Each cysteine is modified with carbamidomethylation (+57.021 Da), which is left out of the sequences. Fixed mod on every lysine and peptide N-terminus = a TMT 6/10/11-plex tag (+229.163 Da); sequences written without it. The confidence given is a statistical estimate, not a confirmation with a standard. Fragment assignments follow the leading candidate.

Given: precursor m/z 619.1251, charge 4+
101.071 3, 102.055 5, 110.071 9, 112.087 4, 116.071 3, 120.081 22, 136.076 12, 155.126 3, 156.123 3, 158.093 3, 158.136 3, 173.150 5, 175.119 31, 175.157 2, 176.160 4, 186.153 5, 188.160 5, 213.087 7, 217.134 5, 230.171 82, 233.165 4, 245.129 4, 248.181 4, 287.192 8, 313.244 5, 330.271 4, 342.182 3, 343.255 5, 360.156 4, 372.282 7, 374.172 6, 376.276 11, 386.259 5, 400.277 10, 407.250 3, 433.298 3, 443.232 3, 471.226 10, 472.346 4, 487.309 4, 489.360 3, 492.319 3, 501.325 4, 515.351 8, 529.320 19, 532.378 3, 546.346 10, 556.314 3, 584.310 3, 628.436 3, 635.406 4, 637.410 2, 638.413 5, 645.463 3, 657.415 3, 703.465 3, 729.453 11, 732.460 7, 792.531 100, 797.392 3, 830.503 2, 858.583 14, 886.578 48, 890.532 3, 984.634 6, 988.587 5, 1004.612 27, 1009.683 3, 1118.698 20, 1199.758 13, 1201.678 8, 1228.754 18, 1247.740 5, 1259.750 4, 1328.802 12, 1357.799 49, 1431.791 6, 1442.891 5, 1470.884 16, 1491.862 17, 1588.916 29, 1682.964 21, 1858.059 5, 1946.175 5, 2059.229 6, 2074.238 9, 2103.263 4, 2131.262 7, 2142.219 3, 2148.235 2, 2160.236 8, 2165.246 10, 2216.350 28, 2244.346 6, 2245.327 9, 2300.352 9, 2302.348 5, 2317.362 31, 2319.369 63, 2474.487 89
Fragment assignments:
175.119  y(1) +R
532.378  y(2) +K
645.463  y(3) +I
792.531  y(4) +F
1004.612  y(6) +PD
287.192  b(1) +G
400.277  b(2) +I
529.320  b(3) +E
886.578  b(4) +K
492.319  b(5)²⁺ +P
158.093  y(1)-NH3
515.351  y(2)-NH3
628.436  y(3)-NH3
890.532  y(5)-NH3
372.282  a(2)
501.325  a(3)
858.583  a(4)
342.182  internal PPF
360.156  internal PDF
374.172  internal PFE
471.226  internal PPFE
584.310  internal PPFEL
830.503  internal PDFIK
102.055  imm. E
112.087  imm. R-NH3
120.081  imm. F
230.171  tag ion
Possible sequences:
* GIEKPPFELPDFIKR, 99%
PTMs: only the fixed ones | Chemical formula: C109[13C]12H192N23[15N]3O28 | Error: -0.0 ppm | Bond coverage: 10 of 14 | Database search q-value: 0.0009 | Taxon: Homo sapiens | Precursor neutral mass: 2472.471 Da

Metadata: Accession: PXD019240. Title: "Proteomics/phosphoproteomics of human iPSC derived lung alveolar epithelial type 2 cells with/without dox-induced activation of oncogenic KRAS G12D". The sample was sourced from Homo sapiens. The sample: strain: iPSC line with NKX2-1 GFP and SFTPC tdTomato reporters; material: iPSC-derived alveolar epithelial type 2 cells; genotype: doxycycline-inducible KRAS G12D in AAVS1; extract: whole proteome; tmt mix: doxycycline vs vehicle. Proteins were digested with trypsin. The mass spectrometer used for acquisition was Q Exactive HF-X. The peak lists were processed by MaxQuant, which moves fragments of known charge to their 1+ m/z.